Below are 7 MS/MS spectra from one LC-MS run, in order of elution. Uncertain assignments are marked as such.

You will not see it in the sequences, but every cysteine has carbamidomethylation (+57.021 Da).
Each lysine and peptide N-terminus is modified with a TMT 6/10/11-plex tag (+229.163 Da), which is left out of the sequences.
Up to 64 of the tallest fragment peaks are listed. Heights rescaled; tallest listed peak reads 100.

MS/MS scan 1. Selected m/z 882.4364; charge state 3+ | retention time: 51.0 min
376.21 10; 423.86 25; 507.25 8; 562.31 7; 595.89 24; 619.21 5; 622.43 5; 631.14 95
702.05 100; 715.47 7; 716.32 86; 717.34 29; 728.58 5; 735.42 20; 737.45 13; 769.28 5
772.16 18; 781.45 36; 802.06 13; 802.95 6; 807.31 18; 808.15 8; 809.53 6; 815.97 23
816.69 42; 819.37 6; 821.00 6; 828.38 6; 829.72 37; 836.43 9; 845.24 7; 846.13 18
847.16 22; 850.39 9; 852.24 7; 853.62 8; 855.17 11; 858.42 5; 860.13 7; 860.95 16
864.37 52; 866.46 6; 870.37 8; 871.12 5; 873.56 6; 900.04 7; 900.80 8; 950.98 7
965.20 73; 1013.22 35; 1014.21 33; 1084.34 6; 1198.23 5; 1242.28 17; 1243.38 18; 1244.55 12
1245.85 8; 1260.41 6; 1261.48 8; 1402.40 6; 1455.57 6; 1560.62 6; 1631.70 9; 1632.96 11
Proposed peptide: ESREN(deam)GGTEPDASAPAEPGWK selected as M+1
Match probability: 0.90
PTMs: deamidation on N5
Calculated monoisotopic mass: 2643.2818 Da
Explained intensity: 49%
Bonds covered: 11 of 20
Identified fragments: 376.21 (y1) | 619.21 (y3) | 716.32 (y4) | 845.24 (y5) | 507.25 (y7²⁺) | 1084.34 (y8) | 1242.28 (y10) | 871.12 (y15²⁺) | 846.13 (b5) | 423.86 (b5²⁺) | 595.89 (b9²⁺) | 1402.40 (b11) | 702.05 (b11²⁺) | 737.45 (b12²⁺) | 1560.62 (b13) | 1631.70 (b14) | 816.69 (b14²⁺) | 965.20 (b17²⁺) | 807.31 (b14-H2O²⁺) | 772.16 (b13-NH3²⁺ or b13-H2O²⁺) | 1013.22 (y7 or b18²⁺) | 717.34 (y4 isotope)

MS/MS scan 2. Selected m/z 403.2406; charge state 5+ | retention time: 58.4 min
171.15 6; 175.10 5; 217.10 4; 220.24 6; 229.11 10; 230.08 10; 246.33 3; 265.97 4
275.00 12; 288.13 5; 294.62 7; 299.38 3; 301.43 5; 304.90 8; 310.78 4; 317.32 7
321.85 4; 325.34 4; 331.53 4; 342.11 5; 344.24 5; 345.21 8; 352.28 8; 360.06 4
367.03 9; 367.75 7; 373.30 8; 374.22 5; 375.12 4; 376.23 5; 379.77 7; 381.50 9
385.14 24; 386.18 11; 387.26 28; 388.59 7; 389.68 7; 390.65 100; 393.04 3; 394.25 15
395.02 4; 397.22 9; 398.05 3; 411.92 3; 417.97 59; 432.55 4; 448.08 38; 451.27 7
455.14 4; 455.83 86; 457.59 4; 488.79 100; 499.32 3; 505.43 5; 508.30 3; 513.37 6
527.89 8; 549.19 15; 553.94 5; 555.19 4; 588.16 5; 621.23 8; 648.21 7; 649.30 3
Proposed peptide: ARPILHVSHEVSIAPR selected as M+1
Match probability: 0.35
Identified fragments: 175.10 (y1) | 390.65 (b5²⁺) | 229.11 (b2²⁺ or y4²⁺)

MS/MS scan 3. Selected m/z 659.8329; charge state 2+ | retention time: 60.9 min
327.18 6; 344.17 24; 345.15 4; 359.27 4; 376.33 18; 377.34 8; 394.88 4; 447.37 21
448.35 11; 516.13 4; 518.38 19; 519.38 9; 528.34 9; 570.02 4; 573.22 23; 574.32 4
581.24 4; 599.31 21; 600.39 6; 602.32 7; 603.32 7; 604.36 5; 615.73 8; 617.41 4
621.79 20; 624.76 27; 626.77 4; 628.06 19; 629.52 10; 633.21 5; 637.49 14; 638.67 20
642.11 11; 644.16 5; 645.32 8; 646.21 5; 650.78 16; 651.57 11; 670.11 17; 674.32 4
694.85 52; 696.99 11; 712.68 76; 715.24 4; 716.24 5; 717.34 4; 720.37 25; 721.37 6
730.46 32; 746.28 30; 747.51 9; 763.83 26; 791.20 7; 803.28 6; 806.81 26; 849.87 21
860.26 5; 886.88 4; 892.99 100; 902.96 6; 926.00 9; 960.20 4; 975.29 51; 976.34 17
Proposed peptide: NIAAFGGDPNN
Match probability: 0.99
PTMs: only the fixed ones
Calculated monoisotopic mass: 1317.6516 Da
Mass error: -0.3 ppm
Explained intensity: 26%
Bonds covered: 5 of 10
Identified fragments: 516.13 (y5) | 573.22 (y6) | 720.37 (y7) | 791.20 (y8) | 975.29 (y10) | 528.34 (b3) | 599.31 (b4) | 746.28 (b5) | 803.28 (b6) | 581.24 (b4-H2O) | 344.17 (b1 or y3) | 650.78 (p-H2O²⁺) | 574.32 (y6 isotope) | 600.39 (b4 isotope) | 721.37 (y7 isotope) | 976.34 (y10 isotope)

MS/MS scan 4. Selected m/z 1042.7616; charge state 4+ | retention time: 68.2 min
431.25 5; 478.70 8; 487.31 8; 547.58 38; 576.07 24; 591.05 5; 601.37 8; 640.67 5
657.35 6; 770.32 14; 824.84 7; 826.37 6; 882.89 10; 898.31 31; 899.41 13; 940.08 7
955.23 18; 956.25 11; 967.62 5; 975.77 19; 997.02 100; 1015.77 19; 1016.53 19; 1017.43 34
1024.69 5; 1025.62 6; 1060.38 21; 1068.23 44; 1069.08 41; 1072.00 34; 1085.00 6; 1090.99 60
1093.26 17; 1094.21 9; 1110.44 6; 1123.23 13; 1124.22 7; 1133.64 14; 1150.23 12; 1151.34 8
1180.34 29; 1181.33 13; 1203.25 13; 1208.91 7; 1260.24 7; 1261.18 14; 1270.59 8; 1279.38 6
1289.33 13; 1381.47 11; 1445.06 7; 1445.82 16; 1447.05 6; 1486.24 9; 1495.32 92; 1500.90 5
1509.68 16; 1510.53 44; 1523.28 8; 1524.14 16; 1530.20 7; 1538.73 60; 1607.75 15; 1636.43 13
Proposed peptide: AGEP(ox)GLQGPAGPP(ox)GEKGEP(ox)GDDGPSGAEGPP(ox)GPQGLAGQR
Match probability: 0.60
Identified fragments: 431.25 (y4) | 826.37 (y8) | 1093.26 (y11) | 547.58 (y11²⁺) | 1150.23 (y12) | 1279.38 (y13) | 824.84 (y18²⁺) | 940.08 (y20²⁺) | 1024.69 (y22²⁺) | 1445.82 (y28²⁺) | 997.02 (y29³⁺) | 1523.28 (y30²⁺) | 1607.75 (y32²⁺) | 1072.00 (y32³⁺) | 1090.99 (y33³⁺) | 1133.64 (y34³⁺) | 657.35 (b5) | 770.32 (b6) | 898.31 (b7) | 955.23 (b8) | 1123.23 (b10) | 1180.34 (b11) | 1060.38 (b18²⁺) | 1203.25 (b21²⁺) | 1289.33 (b23²⁺) | 1445.06 (b27²⁺) | 1509.68 (b28²⁺) | 1538.73 (b29²⁺) | 1015.77 (y30³⁺ or y22-H2O²⁺) | 899.41 (b7 isotope) | 956.25 (b8 isotope) | 1094.21 (y11 isotope) | 1124.22 (b10 isotope) | 1151.34 (y12 isotope) | 1181.33 (b11 isotope)

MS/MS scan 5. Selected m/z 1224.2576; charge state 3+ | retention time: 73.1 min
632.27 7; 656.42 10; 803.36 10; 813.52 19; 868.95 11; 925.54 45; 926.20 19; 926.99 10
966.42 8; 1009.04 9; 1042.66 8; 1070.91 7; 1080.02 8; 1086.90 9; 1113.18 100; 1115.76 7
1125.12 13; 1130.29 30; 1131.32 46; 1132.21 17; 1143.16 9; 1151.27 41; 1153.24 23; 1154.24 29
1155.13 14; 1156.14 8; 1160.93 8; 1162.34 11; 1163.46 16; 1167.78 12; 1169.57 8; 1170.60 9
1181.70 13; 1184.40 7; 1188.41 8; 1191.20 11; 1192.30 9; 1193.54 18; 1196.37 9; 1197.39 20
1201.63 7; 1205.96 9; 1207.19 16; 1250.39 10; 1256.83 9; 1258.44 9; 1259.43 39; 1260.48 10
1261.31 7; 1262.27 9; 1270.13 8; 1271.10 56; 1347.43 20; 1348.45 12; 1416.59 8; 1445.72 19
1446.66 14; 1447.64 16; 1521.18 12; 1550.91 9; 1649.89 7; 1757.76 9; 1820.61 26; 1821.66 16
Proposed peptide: SAGRPDAVGLPGPGGSEDTASDVSEPSGSAVSSPGER selected as M+2
Match probability: 0.90
PTMs: only the fixed ones
Calculated monoisotopic mass: 3667.7401 Da
Explained intensity: 23%
Bonds covered: 9 of 36
Identified fragments: 632.27 (y6) | 1130.29 (y12) | 1259.43 (y13) | 1445.72 (y15) | 1181.70 (y25²⁺) | 1258.44 (y27²⁺) | 803.36 (b16²⁺) | 925.54 (b18²⁺) | 1162.34 (b23²⁺) | 1205.96 (b24²⁺) | 1270.13 (b25²⁺) | 966.42 (b8-NH3) | 1260.48 (y13 isotope) | 1446.66 (y15 isotope)

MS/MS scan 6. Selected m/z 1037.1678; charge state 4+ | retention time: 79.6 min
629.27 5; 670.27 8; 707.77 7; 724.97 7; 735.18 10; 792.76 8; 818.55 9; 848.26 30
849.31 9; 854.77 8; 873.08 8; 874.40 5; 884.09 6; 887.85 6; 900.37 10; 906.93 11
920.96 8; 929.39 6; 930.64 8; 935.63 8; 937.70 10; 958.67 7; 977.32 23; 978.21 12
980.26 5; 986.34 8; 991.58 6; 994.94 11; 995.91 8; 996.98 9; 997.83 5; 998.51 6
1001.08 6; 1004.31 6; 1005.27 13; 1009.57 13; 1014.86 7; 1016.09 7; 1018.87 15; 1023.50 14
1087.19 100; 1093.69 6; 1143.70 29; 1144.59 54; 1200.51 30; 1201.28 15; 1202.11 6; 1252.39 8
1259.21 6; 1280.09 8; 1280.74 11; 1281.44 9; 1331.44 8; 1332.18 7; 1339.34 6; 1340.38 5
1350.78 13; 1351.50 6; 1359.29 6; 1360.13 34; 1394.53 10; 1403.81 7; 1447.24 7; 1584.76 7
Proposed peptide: CSNSGIECDSSGTCINPSNWCDGVSHCPGGEDENR selected as M+2
Match probability: 0.85
PTMs: only the fixed ones
Calculated monoisotopic mass: 4142.6356 Da
Explained intensity: 40%
Bonds covered: 13 of 34
Identified fragments: 873.08 (y8) | 629.27 (y11²⁺) | 937.70 (y16²⁺) | 994.94 (y17²⁺) | 1087.19 (y19²⁺) | 1143.70 (y20²⁺) | 1200.51 (y21²⁺) | 1280.74 (y22²⁺) | 906.93 (y24³⁺) | 735.18 (b5) | 848.26 (b6) | 977.32 (b7) | 1252.39 (b9) | 849.31 (b6 isotope) | 978.21 (b7 isotope)

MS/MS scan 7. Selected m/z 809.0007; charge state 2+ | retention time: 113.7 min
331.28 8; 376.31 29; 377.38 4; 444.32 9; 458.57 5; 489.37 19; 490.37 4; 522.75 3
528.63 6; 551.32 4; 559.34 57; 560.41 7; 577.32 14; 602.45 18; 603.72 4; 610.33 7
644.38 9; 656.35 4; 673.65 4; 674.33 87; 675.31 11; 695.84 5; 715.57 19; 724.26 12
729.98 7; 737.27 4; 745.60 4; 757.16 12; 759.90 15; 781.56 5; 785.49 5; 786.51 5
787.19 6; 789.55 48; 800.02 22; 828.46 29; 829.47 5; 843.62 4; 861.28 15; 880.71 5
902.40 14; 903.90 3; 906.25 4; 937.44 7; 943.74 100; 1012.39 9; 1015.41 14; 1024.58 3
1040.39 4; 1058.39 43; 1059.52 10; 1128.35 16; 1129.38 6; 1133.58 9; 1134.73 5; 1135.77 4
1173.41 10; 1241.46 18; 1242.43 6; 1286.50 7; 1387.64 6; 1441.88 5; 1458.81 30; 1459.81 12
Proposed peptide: TLDN(deam)DILLIK
Match probability: 0.99
PTMs: deamidation on N4
Calculated monoisotopic mass: 1615.9802 Da
Mass error: +4.1 ppm
Explained intensity: 68%
Bonds covered: 9 of 9
Identified fragments: 376.31 (y1) | 489.37 (y2) | 602.45 (y3) | 715.57 (y4) | 828.46 (y5) | 943.74 (y6) | 1058.39 (y7) | 1173.41 (y8) | 644.38 (y9²⁺) | 331.28 (b1) | 444.32 (b2) | 559.34 (b3) | 674.33 (b4) | 789.55 (b5) | 902.40 (b6) | 1015.41 (b7) | 1241.46 (b9) | 656.35 (b4-H2O) | 800.02 (p-H2O²⁺) | 377.38 (y1 isotope) | 490.37 (y2 isotope) | 560.41 (b3 isotope) | 675.31 (b4 isotope) | 829.47 (y5 isotope) | 1059.52 (y7 isotope) | 1242.43 (b9 isotope)

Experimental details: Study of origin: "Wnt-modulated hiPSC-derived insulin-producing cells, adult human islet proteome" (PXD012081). The sample derives from Homo sapiens. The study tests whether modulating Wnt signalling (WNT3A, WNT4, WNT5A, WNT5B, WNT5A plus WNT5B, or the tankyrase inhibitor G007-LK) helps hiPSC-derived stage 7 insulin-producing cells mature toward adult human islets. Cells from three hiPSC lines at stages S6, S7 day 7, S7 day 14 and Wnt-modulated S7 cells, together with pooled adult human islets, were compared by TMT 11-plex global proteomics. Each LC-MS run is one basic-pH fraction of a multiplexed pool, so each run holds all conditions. Sample conditions: run type: fraction series; material: hiPSC-derived pancreatic endocrine cells and adult pancreatic islets (mixed in TMT pool); extract: basic pH reversed-phase peptide fraction. Digestion protease: trypsin. Fragmentation: CID; instrument: Orbitrap Fusion. Fragment masses are of low resolution, good to about 0.5 m/z.